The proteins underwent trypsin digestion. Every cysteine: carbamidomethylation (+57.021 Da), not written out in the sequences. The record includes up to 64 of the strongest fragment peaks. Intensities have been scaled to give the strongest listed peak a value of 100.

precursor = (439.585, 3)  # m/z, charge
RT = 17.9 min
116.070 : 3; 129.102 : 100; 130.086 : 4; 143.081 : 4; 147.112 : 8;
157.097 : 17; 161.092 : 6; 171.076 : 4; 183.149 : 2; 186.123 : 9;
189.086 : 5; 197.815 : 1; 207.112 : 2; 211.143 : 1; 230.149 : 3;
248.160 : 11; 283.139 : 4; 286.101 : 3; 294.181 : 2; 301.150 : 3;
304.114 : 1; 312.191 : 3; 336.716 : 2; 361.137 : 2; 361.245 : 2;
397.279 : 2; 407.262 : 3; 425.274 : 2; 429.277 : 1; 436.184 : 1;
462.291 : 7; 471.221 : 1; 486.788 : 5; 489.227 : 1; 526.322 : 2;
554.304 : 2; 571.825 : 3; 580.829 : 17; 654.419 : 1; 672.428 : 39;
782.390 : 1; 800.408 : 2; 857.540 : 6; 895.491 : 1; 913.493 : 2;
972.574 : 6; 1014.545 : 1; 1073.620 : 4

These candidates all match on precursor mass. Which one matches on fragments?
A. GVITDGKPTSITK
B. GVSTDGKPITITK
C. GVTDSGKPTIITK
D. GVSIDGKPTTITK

B, GVSTDGKPITITK.

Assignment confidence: very high, 99%
Interpreted peaks:
ion	m/z
a2	129.102
y6	672.428
y11^2+	580.829
b2	157.097
y2	248.160
internal GK	186.123
y1	147.112
y4	462.291
y9	972.574
internal ST-28	161.092
y8	857.540
y9^2+	486.788
internal ST	189.086
y1-17	130.086
y10	1073.620
internal ST-18	171.076
y2-17^2+	116.070
internal PIT	312.191
y2-18	230.149
internal DGK	301.150
y11-18^2+	571.825
internal STD-18	286.101
internal PIT-18	294.181
internal PITI	425.274
y6^2+	336.716
internal PI-28	183.149
y3	361.245
internal PITIT	526.322
internal STDG	361.137
y6-18	654.419
internal STD	304.114
internal PI	211.143
y8^2+	429.277